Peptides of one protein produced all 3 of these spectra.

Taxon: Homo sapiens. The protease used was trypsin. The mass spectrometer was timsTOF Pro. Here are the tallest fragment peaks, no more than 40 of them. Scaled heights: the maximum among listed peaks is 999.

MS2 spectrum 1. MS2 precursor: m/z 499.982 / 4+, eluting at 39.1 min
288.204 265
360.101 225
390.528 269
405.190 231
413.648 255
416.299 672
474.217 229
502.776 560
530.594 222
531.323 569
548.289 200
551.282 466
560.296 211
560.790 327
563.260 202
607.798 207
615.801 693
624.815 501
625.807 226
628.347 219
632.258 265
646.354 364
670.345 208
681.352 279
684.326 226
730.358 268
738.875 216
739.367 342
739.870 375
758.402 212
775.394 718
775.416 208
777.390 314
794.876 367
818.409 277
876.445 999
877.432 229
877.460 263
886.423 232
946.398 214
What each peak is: 288.204 [y2] | 416.299 [y3] | 531.323 [y4] | 646.354 [y5] | 775.394 [y6] | 876.445 [y7] | 502.776 [y8 2+] | 560.296 [y9 2+] | 624.815 [y10 2+] | 681.352 [y11 2+] | 738.875 [y12 2+] | 628.347 [y5-H2O] | 551.282 [y9-H2O 2+] | 615.801 [y10-H2O 2+] | 730.358 [y12-NH3 2+] | 794.876 [y13-NH3 2+]
Proposed peptide: EFDEDLEDKTEN(+0.98)DKIR (confident, 99%)

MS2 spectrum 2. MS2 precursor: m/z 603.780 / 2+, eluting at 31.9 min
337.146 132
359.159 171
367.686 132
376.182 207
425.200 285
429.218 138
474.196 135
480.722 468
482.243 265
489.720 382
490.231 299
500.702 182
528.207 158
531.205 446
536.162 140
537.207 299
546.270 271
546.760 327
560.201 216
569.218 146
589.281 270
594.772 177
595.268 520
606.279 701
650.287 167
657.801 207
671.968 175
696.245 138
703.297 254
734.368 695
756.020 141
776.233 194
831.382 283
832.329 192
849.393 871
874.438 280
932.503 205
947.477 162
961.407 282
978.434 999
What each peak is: 376.182 [y3] | 606.279 [y5] | 734.368 [y6] | 367.686 [y6 2+] | 849.393 [y7] | 425.200 [y7 2+] | 978.434 [y8] | 489.720 [y8 2+] | 546.270 [y9 2+] | 359.159 [y3-NH3] | 961.407 [y8-NH3] | 480.722 [y8-H2O 2+] | 594.772 [parent-H2O 2+] | 595.268 [parent-NH3 2+]
Proposed peptide: DLEDKTENDK (confident, 99%)

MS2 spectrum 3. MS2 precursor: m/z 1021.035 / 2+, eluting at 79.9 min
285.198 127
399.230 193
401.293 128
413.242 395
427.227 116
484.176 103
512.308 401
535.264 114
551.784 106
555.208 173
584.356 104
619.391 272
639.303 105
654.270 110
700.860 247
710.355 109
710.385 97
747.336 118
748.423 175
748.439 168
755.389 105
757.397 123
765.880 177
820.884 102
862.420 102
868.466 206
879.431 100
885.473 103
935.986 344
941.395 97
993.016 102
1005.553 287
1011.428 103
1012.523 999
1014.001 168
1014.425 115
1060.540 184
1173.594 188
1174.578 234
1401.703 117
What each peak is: 401.293 [y3] | 619.391 [y5] | 748.439 [y6] | 1173.594 [y9] | 700.860 [y11 2+] | 879.431 [y14 2+] | 935.986 [y15 2+] | 413.242 [b4] | 512.308 [b5] | 755.389 [b7] | 868.466 [b8] | 820.884 [b14 2+] | 551.784 [b10-NH3 2+] | 1012.523 [parent-NH3 2+]
Proposed peptide: GIIEVENLNHC(+71.04)EFALLR (confident, 99%)

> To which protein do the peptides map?
Neuronal-specific septin-3 (SEPTIN3, Q9UH03).

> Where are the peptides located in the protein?
EFDEDLEDKTENDKIR (240-255), DLEDKTENDK (244-253), GIIEVENLNHCEFALLR (285-301).

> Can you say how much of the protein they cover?
33 of 358 residues covered (9%).